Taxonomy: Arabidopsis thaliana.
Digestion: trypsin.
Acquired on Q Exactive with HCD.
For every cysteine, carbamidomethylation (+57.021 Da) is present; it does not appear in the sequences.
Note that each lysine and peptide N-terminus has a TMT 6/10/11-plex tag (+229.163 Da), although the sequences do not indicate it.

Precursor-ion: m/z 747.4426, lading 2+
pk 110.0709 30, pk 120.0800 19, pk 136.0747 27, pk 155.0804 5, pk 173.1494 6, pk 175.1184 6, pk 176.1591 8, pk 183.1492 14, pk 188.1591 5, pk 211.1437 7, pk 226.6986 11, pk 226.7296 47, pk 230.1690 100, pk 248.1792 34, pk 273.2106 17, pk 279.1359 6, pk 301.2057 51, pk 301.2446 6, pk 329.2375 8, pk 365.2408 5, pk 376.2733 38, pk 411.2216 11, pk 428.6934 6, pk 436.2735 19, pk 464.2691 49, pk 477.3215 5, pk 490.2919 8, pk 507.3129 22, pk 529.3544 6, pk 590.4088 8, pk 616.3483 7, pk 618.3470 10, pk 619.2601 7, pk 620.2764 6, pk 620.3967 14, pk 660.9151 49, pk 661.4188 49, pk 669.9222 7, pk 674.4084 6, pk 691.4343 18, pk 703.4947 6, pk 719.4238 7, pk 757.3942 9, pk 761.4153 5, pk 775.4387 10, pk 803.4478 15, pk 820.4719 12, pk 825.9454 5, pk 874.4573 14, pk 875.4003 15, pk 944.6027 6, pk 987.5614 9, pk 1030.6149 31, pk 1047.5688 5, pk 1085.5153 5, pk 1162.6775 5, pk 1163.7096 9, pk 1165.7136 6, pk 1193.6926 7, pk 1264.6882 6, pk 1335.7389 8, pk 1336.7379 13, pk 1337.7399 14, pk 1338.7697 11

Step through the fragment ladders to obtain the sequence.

A precursor at m/z 747.4426 with charge 2+ means a neutral mass of 1492.871 Da.

From a start of water plus a proton (19.018), the y ions read from the C-terminal end:
y1 376.2733: +357.2555 = K(+229.16)
y2 507.3129: +131.0396 = M
y3 620.3967: +113.0838 = L/I
y4 691.4343: +71.0376 = A
y5 820.4719: +129.0376 = E
y7 1030.6149: +210.1430 = a mass that would fit L/I + P
How far from the last y ion to MH+? 463.26 = a mass that would fit A + Y, or F + S, or H + P, after taking off the terminal +229.16

b series read N-terminus first; origin at a proton (1.007):
b1 301.2057: +300.1984 = A with the terminal +229.16
b2 464.2691: +163.0634 = Y
b4 674.4084: +210.1393 = a mass that would fit L/I + P
b5 803.4478: +129.0394 = E
b7 987.5614: +184.1136 = a mass that would fit A + L/I
Between the last b ion and the whole peptide (MH+ - H2O): 488.31 = a mass that would fit K(+229.16) + M

The steps fix AY(210.1393 Da)EALMK, where a mass stands for residues that they leave open. L is written for L/I.

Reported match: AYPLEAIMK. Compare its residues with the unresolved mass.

PL weighs 210.137, for the gap of 210.1393.
Its calculated mass is 1492.873 Da, and the precursor gives 1492.871.

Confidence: 99%
Assigned peaks: 376.2733 -> y1 +K | 507.3129 -> y2 +M | 620.3967 -> y3 +I | 691.4343 -> y4 +A | 820.4719 -> y5 +E | 1030.6149 -> y7 +PL | 301.2057 -> b1 +A | 464.2691 -> b2 +Y | 674.4084 -> b4 +PL | 803.4478 -> b5 +E | 987.5614 -> b7 +AI | 490.2919 -> y2-NH3 | 273.2106 -> a1 | 436.2735 -> a2 | 411.2216 -> PLEA internal | 136.0747 -> imm. Y | 230.1690 -> tag ion